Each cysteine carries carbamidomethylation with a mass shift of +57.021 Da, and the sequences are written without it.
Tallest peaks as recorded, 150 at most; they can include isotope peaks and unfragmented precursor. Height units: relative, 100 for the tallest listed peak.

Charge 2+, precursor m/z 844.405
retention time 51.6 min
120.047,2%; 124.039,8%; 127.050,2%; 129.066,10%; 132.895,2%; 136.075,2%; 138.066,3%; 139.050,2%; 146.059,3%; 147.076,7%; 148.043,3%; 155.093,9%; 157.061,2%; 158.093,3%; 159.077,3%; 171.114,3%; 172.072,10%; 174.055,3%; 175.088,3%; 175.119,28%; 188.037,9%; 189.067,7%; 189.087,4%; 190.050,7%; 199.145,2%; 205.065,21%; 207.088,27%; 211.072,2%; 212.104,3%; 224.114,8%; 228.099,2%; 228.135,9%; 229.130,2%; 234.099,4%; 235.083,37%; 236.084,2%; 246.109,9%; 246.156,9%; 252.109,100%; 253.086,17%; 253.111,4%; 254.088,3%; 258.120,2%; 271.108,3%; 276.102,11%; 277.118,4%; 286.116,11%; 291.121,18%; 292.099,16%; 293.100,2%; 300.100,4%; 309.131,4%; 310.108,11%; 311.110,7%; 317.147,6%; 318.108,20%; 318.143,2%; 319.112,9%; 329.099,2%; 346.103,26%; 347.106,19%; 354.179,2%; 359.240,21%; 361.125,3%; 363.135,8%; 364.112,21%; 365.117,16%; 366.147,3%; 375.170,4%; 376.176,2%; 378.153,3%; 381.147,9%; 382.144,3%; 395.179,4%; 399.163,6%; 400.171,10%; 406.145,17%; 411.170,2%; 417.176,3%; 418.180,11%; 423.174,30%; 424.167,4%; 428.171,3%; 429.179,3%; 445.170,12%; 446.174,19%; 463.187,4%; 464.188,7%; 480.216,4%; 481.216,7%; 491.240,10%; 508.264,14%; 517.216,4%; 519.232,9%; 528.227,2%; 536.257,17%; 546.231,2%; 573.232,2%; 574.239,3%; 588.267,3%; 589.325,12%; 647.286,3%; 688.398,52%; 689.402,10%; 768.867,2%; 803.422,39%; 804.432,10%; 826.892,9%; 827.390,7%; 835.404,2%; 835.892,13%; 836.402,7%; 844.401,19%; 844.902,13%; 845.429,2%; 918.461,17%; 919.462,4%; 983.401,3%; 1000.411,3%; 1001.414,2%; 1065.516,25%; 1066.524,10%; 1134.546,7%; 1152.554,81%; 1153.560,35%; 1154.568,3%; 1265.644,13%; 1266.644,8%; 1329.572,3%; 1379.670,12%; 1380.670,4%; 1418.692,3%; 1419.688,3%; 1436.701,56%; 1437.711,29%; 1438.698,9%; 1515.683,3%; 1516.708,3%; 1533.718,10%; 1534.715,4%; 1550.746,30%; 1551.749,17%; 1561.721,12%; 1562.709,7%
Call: HNGNISFDDVTEIAR - 99%
PTMs: none | Formula: C71H110N22O26 | Theoretical neutral mass: 1686.7962 Da | Cleavages seen: 13 of 14 | Observed mass: 1686.795 Da
Annotated peaks:
252.109 b2
1152.554 y10
1436.701 y13
688.398 y6
803.422 y7
235.083 b2-NH3
1153.560 y10 isotope
1550.746 y14
423.174 b4
1437.711 y13 isotope
175.119 y1
1065.516 y9
359.240 y3
844.401 precursor^2+
291.121 b3-H2O
1551.749 y14 isotope
406.145 b4-NH3
536.257 b5
918.461 y8
508.264 a5
1265.644 y11
835.892 precursor-NH3^2+
844.902 precursor^2+ isotope
589.325 y5
1379.670 y12
286.116 int NGN
1533.718 y14-NH3
689.402 y6 isotope
804.432 y7 isotope
1066.524 y9 isotope
172.072 int NG
519.232 b5-NH3
228.135 int NI
246.156 y2
224.114 a2
1266.644 y11 isotope
1134.546 y10-H2O
395.179 a4
309.131 b3
1380.670 y12 isotope
234.099 b2-H2O
253.111 b2 isotope
1534.715 y14-NH3 isotope
919.462 y8 isotope
1418.692 y13-H2O
1154.568 y10 2nd isotope
158.093 y1-NH3
1000.411 b9
1419.688 y13-H2O isotope
1329.572 b12
835.404 precursor-H2O^2+
229.130 y2-NH3
1001.414 b9 isotope
236.084 b2-NH3 isotope

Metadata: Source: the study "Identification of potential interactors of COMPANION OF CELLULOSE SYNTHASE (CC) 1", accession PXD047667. Material from Arabidopsis thaliana was analysed. Experimental condition: material: seedlings; time: 10 days growth; medium: liquid half-strength Murashige and Skoog with 1% sucrose; extract: microsomal fraction, anti-GFP immunoprecipitation. The proteins underwent trypsin digestion. The peptide ions were fragmented by HCD; the mass spectrometer was Q Exactive HF.